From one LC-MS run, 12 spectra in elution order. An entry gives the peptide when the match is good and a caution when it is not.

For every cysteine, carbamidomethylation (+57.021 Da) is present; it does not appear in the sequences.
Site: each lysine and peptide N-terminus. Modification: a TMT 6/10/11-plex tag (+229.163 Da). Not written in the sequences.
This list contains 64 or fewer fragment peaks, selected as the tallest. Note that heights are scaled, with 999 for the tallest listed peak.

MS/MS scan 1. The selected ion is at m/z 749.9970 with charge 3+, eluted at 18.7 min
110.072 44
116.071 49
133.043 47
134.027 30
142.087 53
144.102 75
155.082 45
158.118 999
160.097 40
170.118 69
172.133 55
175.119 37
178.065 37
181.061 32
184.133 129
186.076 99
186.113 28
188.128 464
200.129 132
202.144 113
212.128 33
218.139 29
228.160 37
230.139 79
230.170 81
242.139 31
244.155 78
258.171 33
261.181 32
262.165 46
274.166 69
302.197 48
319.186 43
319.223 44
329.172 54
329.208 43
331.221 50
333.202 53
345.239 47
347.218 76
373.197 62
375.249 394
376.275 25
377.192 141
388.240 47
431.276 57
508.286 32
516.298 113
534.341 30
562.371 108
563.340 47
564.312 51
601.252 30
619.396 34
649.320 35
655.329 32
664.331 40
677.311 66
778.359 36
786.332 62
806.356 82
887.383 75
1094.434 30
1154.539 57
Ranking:
1. TGQ[Deamidated]CECQPGITGQHCER (85%)
Assigned peaks:
- 175.119: y(1) +R
- 601.252: y(4) +HCE
- 786.332: y(6) +GQ
- 887.383: y(7) +T
- 1154.539: y(10) +PGI
- 331.221: b(1) +T
- 388.240: b(2) +G
- 677.311: b(4) +Q[Deamidated]C
- 806.356: b(5) +E
- 649.320: a(4)
- 778.359: a(5)
- 110.072: imm(H)
- 133.043: imm(C(cam))
- 230.170: intact tag

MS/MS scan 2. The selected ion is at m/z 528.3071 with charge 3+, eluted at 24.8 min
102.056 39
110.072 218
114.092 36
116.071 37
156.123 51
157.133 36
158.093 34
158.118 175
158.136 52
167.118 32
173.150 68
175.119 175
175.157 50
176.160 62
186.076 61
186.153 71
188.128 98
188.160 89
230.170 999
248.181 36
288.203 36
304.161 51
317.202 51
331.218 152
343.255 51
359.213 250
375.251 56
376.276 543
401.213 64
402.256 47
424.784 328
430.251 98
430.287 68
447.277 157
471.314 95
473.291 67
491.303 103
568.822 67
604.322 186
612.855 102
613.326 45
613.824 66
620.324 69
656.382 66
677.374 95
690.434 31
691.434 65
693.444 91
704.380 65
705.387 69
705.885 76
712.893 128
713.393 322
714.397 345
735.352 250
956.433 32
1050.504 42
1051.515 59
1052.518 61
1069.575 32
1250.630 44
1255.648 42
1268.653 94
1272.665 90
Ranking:
1. EAW[Trp->Kynurenin]DKDK (90%)
Assigned peaks:
- 376.276: y(1) +K
- 491.303: y(2) +D
- 424.784: y(3)²⁺ +K
- 612.855: y(6)²⁺ +AW[Trp->Kynurenin]D
- 359.213: b(1) +E
- 430.251: b(2) +A
- 620.324: b(3) +W[Trp->Kynurenin]
- 735.352: b(4) +D
- 604.322: b(6)²⁺ +KD
- 473.291: y(2)-H2O
- 568.822: y(5)-NH3²⁺
- 331.218: a(1)
- 402.256: a(2)
- 102.056: imm(E)
- 230.170: intact tag

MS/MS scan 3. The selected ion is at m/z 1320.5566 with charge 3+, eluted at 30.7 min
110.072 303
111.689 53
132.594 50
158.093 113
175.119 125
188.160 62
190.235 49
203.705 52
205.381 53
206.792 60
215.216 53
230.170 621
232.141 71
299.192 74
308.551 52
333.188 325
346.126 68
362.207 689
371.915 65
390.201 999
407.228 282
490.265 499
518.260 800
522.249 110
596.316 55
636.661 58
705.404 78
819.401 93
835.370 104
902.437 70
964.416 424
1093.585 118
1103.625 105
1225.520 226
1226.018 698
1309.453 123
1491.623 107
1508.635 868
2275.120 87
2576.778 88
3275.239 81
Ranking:
1. CQPGFHSLTEAGCRPCSCDPSGSTDECNVETGR at M+2 (90%)
Assigned peaks:
- 175.119: y(1) +R
- 232.141: y(2) +G
- 333.188: y(3) +T
- 835.370: y(7)
- 964.416: y(8) +E
- 1508.635: y(14)
- 390.201: b(1) +C
- 518.260: b(2) +Q
- 819.401: b(5) +PGF
- 522.249: b(7)²⁺ +HS
- 1225.520: b(19)²⁺
- 158.093: y(1)-NH3
- 362.207: a(1)
- 490.265: a(2)
- 346.126: int. TDE
- 110.072: imm(H)
- 230.170: intact tag
- 1226.018: b(19)²⁺ 13C

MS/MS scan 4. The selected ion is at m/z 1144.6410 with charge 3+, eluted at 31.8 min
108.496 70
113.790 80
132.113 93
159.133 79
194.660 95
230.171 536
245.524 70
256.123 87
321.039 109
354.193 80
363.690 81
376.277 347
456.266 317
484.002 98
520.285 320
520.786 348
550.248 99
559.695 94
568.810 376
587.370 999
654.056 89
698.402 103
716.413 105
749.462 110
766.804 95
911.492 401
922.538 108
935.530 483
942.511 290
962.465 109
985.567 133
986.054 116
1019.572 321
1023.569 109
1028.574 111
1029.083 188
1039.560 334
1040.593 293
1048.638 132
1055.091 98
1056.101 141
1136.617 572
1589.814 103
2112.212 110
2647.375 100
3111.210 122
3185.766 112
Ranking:
1. PEPTKKEENEVSAPAPPPEEPNK at M+1 (90%)
Assigned peaks:
- 376.277: y(1) +K
- 587.370: y(3) +PN
- 716.413: y(4) +E
- 942.511: y(6) +PE
- 1039.560: y(7) +P
- 520.285: y(7)²⁺
- 1136.617: y(8) +P
- 568.810: y(8)²⁺
- 456.266: b(2) +PE
- 749.462: b(7)²⁺
- 935.530: b(10)²⁺ +ENE
- 1028.574: b(12)²⁺ +VS
- 698.402: y(4)-H2O
- 1019.572: b(12)-H2O²⁺
- 1055.091: b(13)-H2O²⁺
- 550.248: int. PPPEE
- 230.171: intact tag
- 520.786: y(7)²⁺ 13C
- 1029.083: b(12)²⁺ 13C

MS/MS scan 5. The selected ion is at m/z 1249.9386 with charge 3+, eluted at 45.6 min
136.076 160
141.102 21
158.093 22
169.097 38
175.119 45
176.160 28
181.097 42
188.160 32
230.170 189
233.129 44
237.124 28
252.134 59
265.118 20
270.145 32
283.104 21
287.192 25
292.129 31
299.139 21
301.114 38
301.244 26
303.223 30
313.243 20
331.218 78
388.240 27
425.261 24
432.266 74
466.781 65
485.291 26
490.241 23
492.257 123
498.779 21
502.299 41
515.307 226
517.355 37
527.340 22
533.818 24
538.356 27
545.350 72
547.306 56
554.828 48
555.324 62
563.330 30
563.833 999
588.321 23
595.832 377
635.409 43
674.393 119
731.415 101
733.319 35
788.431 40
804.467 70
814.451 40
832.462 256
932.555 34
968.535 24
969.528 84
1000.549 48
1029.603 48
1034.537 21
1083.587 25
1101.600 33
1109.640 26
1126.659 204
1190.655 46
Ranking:
1. TTLEGTPATYQGDVYYCAGYDPPM[Oxidation]KPYGR at M+2 (85%)
2. TTLEGTPATYQGDVYYCAGYDPP[Oxidation]MKPYGR at M+2 (10%)
The peaks do not settle the modification site.
Assigned peaks, taking the likeliest candidate:
- 175.119: y(1) +R
- 492.257: y(4) +PYG
- 425.261: y(5)²⁺ +K
- 498.779: y(6)²⁺ +M[Oxidation]
- 547.306: y(7)²⁺ +P
- 1190.655: y(8) +P
- 595.832: y(8)²⁺
- 331.218: b(1) +T
- 432.266: b(2) +T
- 545.350: b(3) +L
- 674.393: b(4) +E
- 731.415: b(5) +G
- 832.462: b(6) +T
- 1000.549: b(8) +PA
- 1101.600: b(9) +T
- 158.093: y(1)-NH3
- 932.555: y(6)-CH4SO
- 466.781: y(6)-CH4SO²⁺
- 1029.603: y(7)-CH4SO
- 515.307: y(7)-CH4SO²⁺
- 1126.659: y(8)-CH4SO
- 563.833: y(8)-CH4SO²⁺
- 527.340: b(3)-H2O
- 814.451: b(6)-H2O
- 1083.587: b(9)-H2O
- 303.223: a(1)
- 517.355: a(3)
- 804.467: a(6)
- 252.134: int. TPA-H2O
- 270.145: int. TPA
- 292.129: int. AGY
- 301.114: int. QGD
- 136.076: imm(Y)
- 230.170: intact tag

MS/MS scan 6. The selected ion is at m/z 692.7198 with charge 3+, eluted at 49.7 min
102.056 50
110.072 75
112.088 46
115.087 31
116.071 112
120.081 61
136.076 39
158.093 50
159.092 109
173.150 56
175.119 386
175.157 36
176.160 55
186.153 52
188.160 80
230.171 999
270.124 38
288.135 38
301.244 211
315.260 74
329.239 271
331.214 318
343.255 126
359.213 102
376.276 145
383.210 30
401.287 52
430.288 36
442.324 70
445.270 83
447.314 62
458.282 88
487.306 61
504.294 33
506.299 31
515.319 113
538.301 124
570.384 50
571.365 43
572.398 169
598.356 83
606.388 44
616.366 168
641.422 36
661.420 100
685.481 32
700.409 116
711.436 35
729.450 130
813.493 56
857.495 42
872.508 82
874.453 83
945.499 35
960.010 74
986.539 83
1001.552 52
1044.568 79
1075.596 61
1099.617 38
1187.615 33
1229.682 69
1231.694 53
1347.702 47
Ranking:
1. VWTIE[Methyl]EGELDKER (80%)
2. VWTIEE[Methyl]GELDKER (10%)
The peaks do not settle the modification site.
Assigned peaks, taking the likeliest candidate:
- 175.119: y(1) +R
- 661.420: y(3) +KE
- 331.214: y(3)²⁺
- 445.270: y(5)²⁺ +LD
- 1075.596: y(7) +GE
- 538.301: y(7)²⁺
- 1347.702: y(9) +E[Methyl]E
- 874.453: y(12)²⁺ +WTI
- 329.239: b(1) +V
- 515.319: b(2) +W
- 616.366: b(3) +T
- 729.450: b(4) +I
- 872.508: b(5) +E[Methyl]
- 1001.552: b(6) +E
- 1187.615: b(8) +GE
- 158.093: y(1)-NH3
- 598.356: b(3)-H2O
- 711.436: b(4)-H2O
- 301.244: a(1)
- 270.124: int. WT-H2O
- 288.135: int. WT
- 487.306: int. KE
- 102.056: imm(E)
- 112.088: imm(R-NH3)
- 159.092: imm(W)
- 230.171: intact tag

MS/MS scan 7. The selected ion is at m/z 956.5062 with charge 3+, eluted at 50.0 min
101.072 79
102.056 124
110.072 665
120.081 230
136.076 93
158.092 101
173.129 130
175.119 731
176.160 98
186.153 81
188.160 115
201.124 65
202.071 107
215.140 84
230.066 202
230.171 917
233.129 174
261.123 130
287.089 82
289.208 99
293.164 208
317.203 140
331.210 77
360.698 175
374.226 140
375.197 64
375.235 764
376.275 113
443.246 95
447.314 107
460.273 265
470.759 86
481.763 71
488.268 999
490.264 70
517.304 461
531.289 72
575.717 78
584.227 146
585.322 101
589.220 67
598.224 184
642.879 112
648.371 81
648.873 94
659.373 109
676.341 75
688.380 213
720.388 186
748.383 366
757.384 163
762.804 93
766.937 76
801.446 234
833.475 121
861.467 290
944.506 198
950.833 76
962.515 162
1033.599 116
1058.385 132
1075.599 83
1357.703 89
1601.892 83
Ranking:
1. SGNPYITLSSQDINN[Deamidated]KWDTVR (90%)
2. SGNPYITLSSQDIN[Deamidated]NKWDTVR (10%)
The peaks do not settle the modification site.
Assigned peaks, taking the likeliest candidate:
- 175.119: y(1) +R
- 375.235: y(3) +TV
- 490.264: y(4) +D
- 676.341: y(5) +W
- 1033.599: y(6) +K
- 517.304: y(6)²⁺
- 688.380: y(9)²⁺ +INN[Deamidated]
- 317.203: b(1) +S
- 374.226: b(2) +G
- 488.268: b(3) +N
- 585.322: b(4) +P
- 748.383: b(5) +Y
- 861.467: b(6) +I
- 962.515: b(7) +T
- 1075.599: b(8) +L
- 158.092: y(1)-NH3
- 944.506: b(7)-H2O
- 289.208: a(1)
- 460.273: a(3)
- 720.388: a(5)
- 833.475: a(6)
- 950.833: parent-NH3³⁺
- 173.129: int. LS-CO
- 201.124: int. LS
- 215.140: int. IT
- 233.129: int. PY-CO
- 261.123: int. PY
- 659.373: int. N[Deamidated]KW
- 101.072: imm(Q)
- 136.076: imm(Y)
- 230.171: intact tag

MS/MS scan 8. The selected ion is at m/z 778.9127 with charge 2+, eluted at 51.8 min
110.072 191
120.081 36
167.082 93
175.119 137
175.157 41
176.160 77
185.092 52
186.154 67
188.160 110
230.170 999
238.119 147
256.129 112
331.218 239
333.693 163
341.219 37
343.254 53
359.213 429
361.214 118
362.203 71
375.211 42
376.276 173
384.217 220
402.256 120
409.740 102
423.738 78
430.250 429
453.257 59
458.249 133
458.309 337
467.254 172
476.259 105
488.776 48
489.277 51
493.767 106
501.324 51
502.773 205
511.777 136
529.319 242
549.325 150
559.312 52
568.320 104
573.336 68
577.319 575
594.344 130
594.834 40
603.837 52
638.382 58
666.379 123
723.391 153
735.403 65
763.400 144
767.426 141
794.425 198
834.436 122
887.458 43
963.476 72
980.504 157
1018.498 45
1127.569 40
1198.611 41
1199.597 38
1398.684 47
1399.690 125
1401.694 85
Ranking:
1. EAFWAEW[Dioxidation]K (90%)
Assigned peaks:
- 376.276: y(1) +K
- 594.344: y(2) +W[Dioxidation]
- 723.391: y(3) +E
- 794.425: y(4) +A
- 980.504: y(5) +W
- 1127.569: y(6) +F
- 1198.611: y(7) +A
- 359.213: b(1) +E
- 430.250: b(2) +A
- 577.319: b(3) +F
- 763.400: b(4) +W
- 834.436: b(5) +A
- 963.476: b(6) +E
- 559.312: b(3)-H2O
- 331.218: a(1)
- 402.256: a(2)
- 549.325: a(3)
- 735.403: a(4)
- 120.081: imm(F)
- 230.170: intact tag

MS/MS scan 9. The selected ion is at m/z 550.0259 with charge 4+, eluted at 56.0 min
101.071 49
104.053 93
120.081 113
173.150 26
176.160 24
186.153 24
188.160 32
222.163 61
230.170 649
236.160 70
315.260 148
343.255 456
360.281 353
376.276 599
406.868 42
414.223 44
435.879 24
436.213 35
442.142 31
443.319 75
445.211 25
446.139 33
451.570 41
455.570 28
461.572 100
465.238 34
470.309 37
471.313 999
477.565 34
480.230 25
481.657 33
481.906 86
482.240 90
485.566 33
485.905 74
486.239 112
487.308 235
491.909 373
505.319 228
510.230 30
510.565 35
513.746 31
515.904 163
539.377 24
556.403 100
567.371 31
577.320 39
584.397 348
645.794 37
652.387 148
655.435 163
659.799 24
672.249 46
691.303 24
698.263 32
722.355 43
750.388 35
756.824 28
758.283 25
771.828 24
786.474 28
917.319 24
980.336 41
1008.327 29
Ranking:
1. IQLAMVCYSPDFEK + a calcium ion in place of two protons (+37.947 Da) (site open) (90%)
Assigned peaks:
- 376.276: y(1) +K
- 505.319: y(2) +E
- 652.387: y(3) +F
- 771.828: y(10)²⁺
- 343.255: b(1) +I
- 471.313: b(2) +Q
- 584.397: b(3) +L
- 655.435: b(4) +A
- 786.474: b(5) +M
- 487.308: y(2)-H2O
- 567.371: b(3)-NH3
- 315.260: a(1)
- 443.319: a(2)
- 556.403: a(3)
- 101.071: imm(Q)
- 104.053: imm(M)
- 120.081: imm(F)
- 230.170: intact tag

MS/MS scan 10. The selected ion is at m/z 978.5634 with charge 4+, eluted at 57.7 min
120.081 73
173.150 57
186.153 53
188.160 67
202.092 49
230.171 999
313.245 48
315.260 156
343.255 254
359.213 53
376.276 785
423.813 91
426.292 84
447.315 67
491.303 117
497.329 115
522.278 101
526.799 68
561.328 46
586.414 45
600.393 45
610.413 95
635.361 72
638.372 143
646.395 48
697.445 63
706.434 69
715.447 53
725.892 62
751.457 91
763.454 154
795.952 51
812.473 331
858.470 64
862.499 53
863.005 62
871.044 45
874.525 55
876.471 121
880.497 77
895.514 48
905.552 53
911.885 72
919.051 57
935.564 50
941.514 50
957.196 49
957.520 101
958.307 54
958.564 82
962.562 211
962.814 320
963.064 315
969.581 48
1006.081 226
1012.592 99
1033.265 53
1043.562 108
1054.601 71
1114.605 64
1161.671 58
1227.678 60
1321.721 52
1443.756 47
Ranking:
1. LM[Oxidation]ALSN[Deamidated]EIKNPTIPLKSELAYEIFDK (95%)
Assigned peaks:
- 376.276: y(1) +K
- 491.303: y(2) +D
- 638.372: y(3) +F
- 751.457: y(4) +I
- 880.497: y(5) +E
- 1043.562: y(6) +Y
- 1114.605: y(7) +A
- 1227.678: y(8) +L
- 1443.756: y(10) +SE
- 1006.081: y(13)²⁺ +PLK
- 1161.671: y(16)²⁺ +PTI
- 969.581: y(19)³⁺ +IKN
- 1012.592: y(20)³⁺ +E
- 343.255: b(1) +L
- 561.328: b(3) +M[Oxidation]A
- 876.471: b(6) +LSN[Deamidated]
- 426.292: b(2)-CH4SO
- 497.329: b(3)-CH4SO
- 610.413: b(4)-CH4SO
- 697.445: b(5)-CH4SO
- 812.473: b(6)-CH4SO
- 941.514: b(7)-CH4SO
- 1054.601: b(8)-CH4SO
- 315.260: a(1)
- 962.562: parent-CH4SO⁴⁺
- 600.393: int. EIK
- 120.081: imm(F)
- 230.171: intact tag
- 962.814: parent-CH4SO⁴⁺ 13C
- 963.064: parent-CH4SO⁴⁺ 13C2

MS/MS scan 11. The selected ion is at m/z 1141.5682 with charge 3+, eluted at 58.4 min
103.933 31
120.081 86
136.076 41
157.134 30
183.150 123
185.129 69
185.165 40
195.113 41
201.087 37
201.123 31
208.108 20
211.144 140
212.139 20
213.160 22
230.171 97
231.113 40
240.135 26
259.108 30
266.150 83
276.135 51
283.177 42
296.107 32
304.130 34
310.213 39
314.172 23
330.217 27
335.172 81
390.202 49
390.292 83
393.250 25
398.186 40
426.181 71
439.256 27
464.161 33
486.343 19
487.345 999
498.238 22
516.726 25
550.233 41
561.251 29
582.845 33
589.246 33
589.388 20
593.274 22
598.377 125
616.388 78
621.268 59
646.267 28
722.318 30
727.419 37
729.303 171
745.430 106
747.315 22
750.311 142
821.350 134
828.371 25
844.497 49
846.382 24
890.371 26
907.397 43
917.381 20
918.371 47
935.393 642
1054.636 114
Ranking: no peptide assigned

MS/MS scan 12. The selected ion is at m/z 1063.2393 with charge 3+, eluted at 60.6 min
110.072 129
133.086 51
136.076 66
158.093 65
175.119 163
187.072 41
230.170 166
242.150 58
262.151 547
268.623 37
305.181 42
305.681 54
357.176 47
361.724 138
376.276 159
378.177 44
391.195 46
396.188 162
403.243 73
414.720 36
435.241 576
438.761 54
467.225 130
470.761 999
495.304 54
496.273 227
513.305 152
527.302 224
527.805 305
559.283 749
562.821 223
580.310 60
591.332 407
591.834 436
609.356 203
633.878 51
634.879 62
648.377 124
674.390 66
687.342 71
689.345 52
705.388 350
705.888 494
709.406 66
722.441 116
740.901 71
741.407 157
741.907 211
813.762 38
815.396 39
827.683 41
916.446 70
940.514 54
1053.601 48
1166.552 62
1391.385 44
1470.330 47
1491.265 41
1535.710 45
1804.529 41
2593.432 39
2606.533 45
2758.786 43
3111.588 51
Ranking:
1. EHLLM[Oxidation]ALAGIDALLIQASYTQQPAESR at M+3 (99%)
Assigned peaks:
- 175.119: y(1) +R
- 262.151: y(2) +S
- 391.195: y(3) +E
- 559.283: y(5) +PA
- 687.342: y(6) +Q
- 815.396: y(7) +Q
- 916.446: y(8) +T
- 1166.552: y(10) +SY
- 496.273: b(2) +EH
- 609.356: b(3) +L
- 305.181: b(3)²⁺
- 722.441: b(4) +L
- 361.724: b(4)²⁺
- 435.241: b(5)²⁺ +M[Oxidation]
- 940.514: b(6) +A
- 470.761: b(6)²⁺
- 1053.601: b(7) +L
- 527.302: b(7)²⁺
- 562.821: b(8)²⁺ +A
- 591.332: b(9)²⁺ +G
- 705.388: b(11)²⁺ +ID
- 740.901: b(12)²⁺ +A
- 158.093: y(1)-NH3
- 187.072: int. DA
- 242.150: int. IQ
- 357.176: int. AGID
- 110.072: imm(H)
- 136.076: imm(Y)
- 230.170: intact tag
- 305.681: b(3)²⁺ 13C
- 527.805: b(7)²⁺ 13C
- 591.834: b(9)²⁺ 13C
- 705.888: b(11)²⁺ 13C
- 741.407: b(12)²⁺ 13C
- 741.907: b(12)²⁺ 13C2

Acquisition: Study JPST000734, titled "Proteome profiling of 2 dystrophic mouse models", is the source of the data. The sample is from Mus musculus. The sample: strain: C57BL/6 background; material: tibialis anterior muscle; health: mixed: healthy and Duchenne muscular dystrophy models; multiplexed genotypes: wild type, mdx, mdx52 (3 mice each); fraction: IEF fraction 49. The protease here was trypsin. Instrument and fragmentation method: Q Exactive, HCD.